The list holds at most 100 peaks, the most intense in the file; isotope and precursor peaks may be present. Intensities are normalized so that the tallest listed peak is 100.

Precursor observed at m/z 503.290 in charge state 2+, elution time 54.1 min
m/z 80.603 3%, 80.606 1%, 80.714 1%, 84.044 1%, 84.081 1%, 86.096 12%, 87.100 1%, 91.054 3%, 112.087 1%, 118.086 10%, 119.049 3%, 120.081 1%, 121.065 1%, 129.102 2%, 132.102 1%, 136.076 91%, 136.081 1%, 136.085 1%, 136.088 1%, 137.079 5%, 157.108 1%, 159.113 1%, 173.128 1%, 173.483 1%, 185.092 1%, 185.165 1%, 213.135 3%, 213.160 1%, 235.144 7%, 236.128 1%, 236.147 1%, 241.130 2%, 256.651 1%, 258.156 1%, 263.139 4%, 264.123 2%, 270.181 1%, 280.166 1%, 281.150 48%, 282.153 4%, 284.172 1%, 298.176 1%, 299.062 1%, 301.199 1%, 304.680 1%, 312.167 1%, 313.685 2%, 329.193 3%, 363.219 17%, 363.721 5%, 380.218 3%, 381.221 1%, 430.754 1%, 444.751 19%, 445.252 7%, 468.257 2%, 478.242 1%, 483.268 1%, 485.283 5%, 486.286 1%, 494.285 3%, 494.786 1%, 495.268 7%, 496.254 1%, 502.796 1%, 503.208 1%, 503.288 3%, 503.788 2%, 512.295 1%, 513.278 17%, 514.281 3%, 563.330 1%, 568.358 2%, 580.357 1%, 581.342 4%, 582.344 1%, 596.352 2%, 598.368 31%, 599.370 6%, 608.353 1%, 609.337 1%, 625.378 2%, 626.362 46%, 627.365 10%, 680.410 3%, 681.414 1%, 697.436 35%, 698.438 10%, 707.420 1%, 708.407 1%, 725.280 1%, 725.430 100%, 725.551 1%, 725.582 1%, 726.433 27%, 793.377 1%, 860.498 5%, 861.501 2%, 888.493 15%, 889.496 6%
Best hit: RTAPSIVYV 99%
Modified residues: none | Chemical formula: C46H76N12O13 | Calculated mass: 1004.5655 Da | Matched intensity: 89% | Backbone bonds with an ion: 6 of 8 | Protein match: ATPase family AAA domain-containing protein 2 (ATAD2, Q6PL18) | Location: 851-859 | Taxon: Homo sapiens | Neutral mass: 1004.565 Da
Fragment matches: immonium L/I 86.10; immonium L/I M+1 87.10; immonium R-NH3 112.09; y1+ 118.09; immonium Y 136.08; int(PS) 185.09; int(IV-CO) 185.17; int(IV) 213.16; b2-NH3+ 241.13; b2+ 258.16; y2-H2O+ 263.14; int(PSI-H2O) 280.17; y2+ 281.15; y2+ M+1 282.15; int(PSI) 298.18; a3+ 301.20; b6-H2O++ 304.68; b3-NH3+ 312.17; b6++ 313.69; b3+ 329.19; b7++ 363.22; b7++ M+1 363.72; y3+ 380.22; y3+ M+1 381.22; b8++ 444.75; b8++ M+1 445.25; a5+ 485.28; a5+ M+1 486.29; p-H2O++ 494.29; p-H2O++ M+1 494.79; b5-H2O+ 495.27; b5-NH3+ 496.25; p++ 503.29; p++ M+1 503.79; b5+ 513.28; b5+ M+1 514.28; a6+ 598.37; a6+ M+1 599.37; b6-H2O+ 608.35; b6-NH3+ 609.34; b6+ 626.36; b6+ M+1 627.37; a7+ 697.44; a7+ M+1 698.44; b7-H2O+ 707.42; b7-NH3+ 708.41; b7+ 725.43; b7+ M+1 726.43; a8+ 860.50; a8+ M+1 861.50; b8+ 888.49; b8+ M+1 889.50

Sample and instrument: In terms of species, the sample is from Homo sapiens. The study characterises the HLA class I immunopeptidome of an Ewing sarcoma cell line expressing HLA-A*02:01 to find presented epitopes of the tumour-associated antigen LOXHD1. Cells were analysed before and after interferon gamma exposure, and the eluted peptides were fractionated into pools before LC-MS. Undigested sample; no protease applied. Peptides were fragmented with HCD and the spectra were recorded on Orbitrap Fusion.